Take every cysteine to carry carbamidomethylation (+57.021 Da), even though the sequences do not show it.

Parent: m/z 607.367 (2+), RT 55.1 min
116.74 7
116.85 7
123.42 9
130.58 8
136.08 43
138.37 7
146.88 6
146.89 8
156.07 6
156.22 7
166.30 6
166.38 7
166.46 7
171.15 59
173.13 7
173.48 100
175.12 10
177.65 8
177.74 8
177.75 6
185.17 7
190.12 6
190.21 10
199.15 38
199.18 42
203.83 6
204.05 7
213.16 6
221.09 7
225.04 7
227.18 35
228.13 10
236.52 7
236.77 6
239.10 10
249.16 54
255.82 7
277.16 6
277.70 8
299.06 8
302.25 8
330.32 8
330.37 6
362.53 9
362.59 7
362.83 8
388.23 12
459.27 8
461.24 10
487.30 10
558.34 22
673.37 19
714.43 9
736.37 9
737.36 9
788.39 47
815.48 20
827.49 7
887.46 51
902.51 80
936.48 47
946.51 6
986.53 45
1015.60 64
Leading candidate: VVISTNIVGGVR (confidence 99%)
Molecular formula: C53H96N16O16
Calculated monoisotopic mass: 1212.7190 Da
Backbone bonds with an ion: 7 of 11
Protein: Ech hydrogenase, subunit EchE, putative (DVU_0430, Q72EY8)
Position in protein: 146-157
Taxon: Nitratidesulfovibrio vulgaris
Observed mass: 1212.719 Da
Order not fixed by the main ion series: N6-I7, G9-V11
Fragment matches: 175.12 (y1) | 388.23 (y4) | 487.30 (y5) | 714.43 (y7) | 815.48 (y8) | 902.51 (y9) | 1015.60 (y10) | 199.15 (b2) | 171.15 (a2)
Further peaks fit a co-eluting peptide: LLVVDDVAVNR (2+, m/z 606.85): 227.18 (b2) | 459.27 (y4) | 558.34 (y5) | 673.37 (y6) | 788.39 (y7) | 887.46 (y8) | 986.53 (y9)

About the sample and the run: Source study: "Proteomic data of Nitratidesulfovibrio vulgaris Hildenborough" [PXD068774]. Sample source (organism): Nitratidesulfovibrio vulgaris str. Hildenborough. Sample conditions: strain: Hildenborough DSM 644; material: whole cell pellet; treatment: no sulfamethoxazole; dose: 0 µM; medium: hydrogen, acetate, sulfate; time: day 31, late stationary phase; extract: tryptic digest of crude extract. The proteins underwent trypsin digestion. Fragmentation: HCD; instrument: Orbitrap Fusion.